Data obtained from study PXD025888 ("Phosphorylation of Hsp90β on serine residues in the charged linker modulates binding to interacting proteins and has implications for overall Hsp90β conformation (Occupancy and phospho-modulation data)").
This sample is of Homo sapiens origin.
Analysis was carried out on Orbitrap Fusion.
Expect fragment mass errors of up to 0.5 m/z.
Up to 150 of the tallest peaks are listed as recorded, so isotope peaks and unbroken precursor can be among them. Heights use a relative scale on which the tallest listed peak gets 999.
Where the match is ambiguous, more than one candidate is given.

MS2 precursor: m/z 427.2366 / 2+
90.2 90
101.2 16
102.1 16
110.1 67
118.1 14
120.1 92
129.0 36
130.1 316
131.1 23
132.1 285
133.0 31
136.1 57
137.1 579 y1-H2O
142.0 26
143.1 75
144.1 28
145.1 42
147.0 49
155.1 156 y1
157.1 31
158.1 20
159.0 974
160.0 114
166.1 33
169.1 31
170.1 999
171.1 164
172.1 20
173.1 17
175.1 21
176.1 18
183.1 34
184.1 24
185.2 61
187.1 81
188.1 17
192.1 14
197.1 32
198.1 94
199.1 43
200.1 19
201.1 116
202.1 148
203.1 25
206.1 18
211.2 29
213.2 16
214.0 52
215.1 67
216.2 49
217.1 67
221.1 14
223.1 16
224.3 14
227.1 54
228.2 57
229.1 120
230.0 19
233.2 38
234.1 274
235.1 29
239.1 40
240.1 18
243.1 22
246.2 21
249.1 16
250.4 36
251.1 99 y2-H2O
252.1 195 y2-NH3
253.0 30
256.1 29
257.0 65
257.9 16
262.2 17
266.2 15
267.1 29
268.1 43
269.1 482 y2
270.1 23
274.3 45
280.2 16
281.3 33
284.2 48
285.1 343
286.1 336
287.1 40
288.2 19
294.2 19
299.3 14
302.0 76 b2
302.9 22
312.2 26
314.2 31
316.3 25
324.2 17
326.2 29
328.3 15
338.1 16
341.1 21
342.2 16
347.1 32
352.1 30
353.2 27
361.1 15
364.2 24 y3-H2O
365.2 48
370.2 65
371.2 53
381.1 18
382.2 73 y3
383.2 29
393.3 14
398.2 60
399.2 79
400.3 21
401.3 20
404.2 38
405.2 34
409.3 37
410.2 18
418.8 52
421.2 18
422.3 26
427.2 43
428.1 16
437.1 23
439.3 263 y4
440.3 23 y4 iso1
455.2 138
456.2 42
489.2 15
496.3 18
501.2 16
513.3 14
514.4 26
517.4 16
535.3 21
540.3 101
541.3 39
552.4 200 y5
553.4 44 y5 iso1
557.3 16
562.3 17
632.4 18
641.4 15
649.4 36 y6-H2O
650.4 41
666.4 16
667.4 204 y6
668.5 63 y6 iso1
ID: WDLGLNK[Label:13C(6)15N(2)] [0.99]
Mods: a heavy SILAC label on K7
Chemical formula: C33[13C]6H60N8[15N]2O11
Precursor error: +0.2 ppm
Intensity explained: 23%
Protein: Regulator of nonsense transcripts 1 (UPF1, Q92900)
Protein's organism: Homo sapiens
Residues the ladder does not order: none